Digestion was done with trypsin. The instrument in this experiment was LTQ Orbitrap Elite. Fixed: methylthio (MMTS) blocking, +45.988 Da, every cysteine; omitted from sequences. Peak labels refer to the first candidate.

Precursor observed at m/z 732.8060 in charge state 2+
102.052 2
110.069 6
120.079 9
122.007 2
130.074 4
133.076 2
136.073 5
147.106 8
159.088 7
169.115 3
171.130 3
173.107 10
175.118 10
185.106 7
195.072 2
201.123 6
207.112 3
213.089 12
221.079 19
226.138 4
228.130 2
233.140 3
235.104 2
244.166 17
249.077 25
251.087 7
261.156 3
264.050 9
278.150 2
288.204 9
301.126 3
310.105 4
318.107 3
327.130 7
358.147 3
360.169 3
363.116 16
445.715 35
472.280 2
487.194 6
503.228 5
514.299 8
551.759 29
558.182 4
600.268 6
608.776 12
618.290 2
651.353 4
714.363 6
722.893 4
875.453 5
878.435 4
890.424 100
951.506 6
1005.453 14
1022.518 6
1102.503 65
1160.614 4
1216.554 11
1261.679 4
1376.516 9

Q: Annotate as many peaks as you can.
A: 175.12 -> y(1) +R; 288.20 -> y(2) +I; 890.42 -> y(7); 445.72 -> y(7)++; 1005.45 -> y(8) +D; 503.23 -> y(8)++; 1102.50 -> y(9) +P; 551.76 -> y(9)++; 1216.55 -> y(10) +N; 608.78 -> y(10)++; 363.12 -> b(3) +VCN; 600.27 -> y(10)-NH3++; 221.08 -> a(2); 213.09 -> internal-PD; 264.05 -> internal-CN; 327.13 -> internal-NPD

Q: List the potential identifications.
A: {"VCNPDPQDCIIR": "secure"}

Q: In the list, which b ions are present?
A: b3.

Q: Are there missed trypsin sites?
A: None.